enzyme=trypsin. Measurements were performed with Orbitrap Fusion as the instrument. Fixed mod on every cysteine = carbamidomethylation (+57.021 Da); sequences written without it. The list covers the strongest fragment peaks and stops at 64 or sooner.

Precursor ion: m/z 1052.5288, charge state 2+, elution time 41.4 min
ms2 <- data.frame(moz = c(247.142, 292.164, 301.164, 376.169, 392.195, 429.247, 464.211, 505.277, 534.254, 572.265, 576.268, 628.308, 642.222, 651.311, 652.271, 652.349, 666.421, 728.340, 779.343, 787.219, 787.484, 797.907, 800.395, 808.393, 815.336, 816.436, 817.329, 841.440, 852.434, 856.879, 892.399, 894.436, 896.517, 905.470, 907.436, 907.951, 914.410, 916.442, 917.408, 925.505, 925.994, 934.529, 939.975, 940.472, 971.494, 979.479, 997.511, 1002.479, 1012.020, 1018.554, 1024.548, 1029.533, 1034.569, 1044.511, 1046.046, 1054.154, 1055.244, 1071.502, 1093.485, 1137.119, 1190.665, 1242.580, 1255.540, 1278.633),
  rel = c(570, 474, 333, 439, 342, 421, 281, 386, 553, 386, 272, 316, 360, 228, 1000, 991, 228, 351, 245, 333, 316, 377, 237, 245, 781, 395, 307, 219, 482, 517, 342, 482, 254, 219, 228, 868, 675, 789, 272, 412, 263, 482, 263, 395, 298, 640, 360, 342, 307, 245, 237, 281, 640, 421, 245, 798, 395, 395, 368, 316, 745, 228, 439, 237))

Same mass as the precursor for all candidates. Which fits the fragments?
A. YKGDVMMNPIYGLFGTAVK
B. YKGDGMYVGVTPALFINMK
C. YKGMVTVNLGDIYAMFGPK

Final answer: B, YKGDGMYVGVTPALFINMK.

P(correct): 0.98
Ion assignments: 292.164: b_2; 392.195: y_3; 429.247: internal PALF; 464.211: b_4; 505.277: y_4; 652.271: b_6; 652.349: y_5; 800.395: b_15^2; 815.336: b_7; 914.410: b_8; 979.479: b_18^2; 1034.569: y_9; 1190.665: y_11